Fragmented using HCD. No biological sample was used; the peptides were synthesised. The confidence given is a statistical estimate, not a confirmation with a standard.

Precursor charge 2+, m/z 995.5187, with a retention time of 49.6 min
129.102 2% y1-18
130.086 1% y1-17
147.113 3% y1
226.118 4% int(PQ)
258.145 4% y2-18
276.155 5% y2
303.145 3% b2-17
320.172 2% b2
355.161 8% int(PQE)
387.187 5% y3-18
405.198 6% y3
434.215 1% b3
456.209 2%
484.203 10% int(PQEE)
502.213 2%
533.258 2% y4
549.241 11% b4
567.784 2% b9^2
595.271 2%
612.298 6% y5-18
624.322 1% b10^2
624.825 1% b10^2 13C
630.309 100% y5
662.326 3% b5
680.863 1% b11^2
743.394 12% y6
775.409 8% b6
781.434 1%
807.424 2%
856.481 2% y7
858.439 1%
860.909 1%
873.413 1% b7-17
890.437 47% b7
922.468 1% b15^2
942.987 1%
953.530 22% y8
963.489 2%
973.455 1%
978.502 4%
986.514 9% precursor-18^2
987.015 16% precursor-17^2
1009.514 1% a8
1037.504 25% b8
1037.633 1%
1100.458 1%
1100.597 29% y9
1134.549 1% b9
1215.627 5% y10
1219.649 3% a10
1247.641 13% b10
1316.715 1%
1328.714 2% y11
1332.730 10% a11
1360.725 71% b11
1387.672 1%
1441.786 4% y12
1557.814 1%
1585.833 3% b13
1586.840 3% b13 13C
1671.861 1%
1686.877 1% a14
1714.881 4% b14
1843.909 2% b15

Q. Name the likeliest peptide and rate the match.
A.
#1 YRNDLIDFPLLPQEEK: high

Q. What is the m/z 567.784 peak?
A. That peak, m/z 567.784, is b9^2: the first 9 residues (YRNDLIDFP), charge 2+.

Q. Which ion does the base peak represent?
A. The ion y5 accounts for m/z 630.309: the last 5 residues (PQEEK), charge 1+.

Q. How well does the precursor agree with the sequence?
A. A theoretical m/z of 995.5176 puts the error at +1.1 ppm.